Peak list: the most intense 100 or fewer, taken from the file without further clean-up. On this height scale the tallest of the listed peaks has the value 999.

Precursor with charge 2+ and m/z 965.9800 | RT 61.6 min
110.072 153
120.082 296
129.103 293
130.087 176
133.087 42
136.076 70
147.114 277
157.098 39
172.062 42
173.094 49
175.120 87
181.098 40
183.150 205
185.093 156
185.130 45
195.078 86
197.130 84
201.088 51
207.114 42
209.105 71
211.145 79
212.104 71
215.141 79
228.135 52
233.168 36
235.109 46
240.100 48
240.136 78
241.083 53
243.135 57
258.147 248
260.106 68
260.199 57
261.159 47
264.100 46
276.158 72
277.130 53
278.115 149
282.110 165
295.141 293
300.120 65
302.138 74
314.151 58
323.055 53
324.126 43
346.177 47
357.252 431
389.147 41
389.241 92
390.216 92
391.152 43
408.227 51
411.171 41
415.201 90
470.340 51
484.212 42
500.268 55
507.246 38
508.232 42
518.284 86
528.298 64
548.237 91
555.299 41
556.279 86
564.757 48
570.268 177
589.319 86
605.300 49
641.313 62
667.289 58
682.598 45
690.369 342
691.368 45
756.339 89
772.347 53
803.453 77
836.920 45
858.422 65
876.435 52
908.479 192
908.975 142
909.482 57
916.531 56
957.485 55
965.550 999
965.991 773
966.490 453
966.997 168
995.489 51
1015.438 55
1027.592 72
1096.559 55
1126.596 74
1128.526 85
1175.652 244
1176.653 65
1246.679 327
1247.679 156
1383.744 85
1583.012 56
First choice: DPSFTHAMQLLTAEIEK 90%
Modifications: none
Theoretical neutral mass: 1929.9506 Da
Precursor error: -2.7 ppm
Matched intensity: 60%
From protein: KH domain-containing, RNA-binding, signal transduction-associated protein 1 (KHDRBS1, Q07666)
Taxon: Homo sapiens
Measured neutral mass: 1929.945 Da
Ions assigned:
H immonium: 110.072
F immonium: 120.082
y1-H2O: 129.103
y1-NH3: 130.087
y1: 147.114
internal TA: 173.094
a2: 185.093
b2-H2O: 195.078
internal LT-H2O: 197.130
internal AE: 201.088
internal SF-CO: 207.114
internal HA: 209.105
internal LT: 215.141
internal SF: 235.109
internal EI: 243.135
y2-H2O: 258.147
internal MQ: 260.106
y2: 276.158
b3-H2O: 282.110
b3: 300.120
internal TAE: 302.138
y3: 389.241
y4-H2O: 500.268
y4: 518.284
b5: 548.237
b10++: 564.757
internal PSFTH: 570.268
y5: 589.319
b6-H2O: 667.289
y6: 690.369
y6 M+1: 691.368
b7: 756.339
y7: 803.453
y16++: 908.479
y16++ M+1: 908.975
y16++ M+2: 909.482
y8: 916.531
p-NH3++: 957.485
p++: 965.991
p++ M+1: 966.490
p++ M+2: 966.997
b9: 1015.438
y9-NH3: 1027.592
b10: 1128.526
y10: 1175.652
y10 M+1: 1176.653
y11: 1246.679
y11 M+1: 1247.679
y12: 1383.744

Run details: Species of origin: Homo sapiens. For these spectra the fragmentation method was HCD.